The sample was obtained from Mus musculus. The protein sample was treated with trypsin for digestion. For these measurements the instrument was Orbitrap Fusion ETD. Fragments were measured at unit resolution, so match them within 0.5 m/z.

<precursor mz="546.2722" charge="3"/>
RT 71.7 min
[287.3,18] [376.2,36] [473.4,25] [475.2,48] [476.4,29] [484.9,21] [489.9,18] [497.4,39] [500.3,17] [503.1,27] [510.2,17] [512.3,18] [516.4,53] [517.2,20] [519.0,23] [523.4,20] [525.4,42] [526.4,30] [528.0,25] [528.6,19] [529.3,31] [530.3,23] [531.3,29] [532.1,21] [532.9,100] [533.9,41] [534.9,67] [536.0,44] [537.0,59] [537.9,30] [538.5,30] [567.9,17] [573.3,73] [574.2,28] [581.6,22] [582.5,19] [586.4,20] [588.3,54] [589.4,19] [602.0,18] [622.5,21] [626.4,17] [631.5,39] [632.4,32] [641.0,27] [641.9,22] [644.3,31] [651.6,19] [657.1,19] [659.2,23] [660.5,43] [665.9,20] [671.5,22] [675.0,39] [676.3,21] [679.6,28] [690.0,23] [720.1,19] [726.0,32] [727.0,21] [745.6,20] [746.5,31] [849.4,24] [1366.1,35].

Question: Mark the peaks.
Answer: 376.2 is y4, 475.2 is y5 +V, 588.3 is y6 +I, 659.2 is y7 +A, 746.5 is y8 +S, 849.4 is y9 +C, 567.9 is y12^2 +ATI, 660.5 is y15^2 +GGA, 726.0 is y16^2 +M, 503.1 is b6, 489.9 is b11^2, 525.4 is b12^2 +A, 581.6 is b13^2 +I, 631.5 is b14^2 +V, 675.0 is b15^2 +S, 523.4 is y11-H2O^2, 516.4 is b12-H2O^2, 622.5 is b14-H2O^2, 665.9 is b15-H2O^2, 589.4 is y6 iso1

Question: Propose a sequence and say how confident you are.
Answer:
  ADMGGAATICSAIVSAAK, 99%

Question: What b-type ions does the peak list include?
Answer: b6, b11, b12, b13, b14 and b15.

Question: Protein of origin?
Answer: Cytosol aminopeptidase (Lap3, Q9CPY7), residues 304 to 321.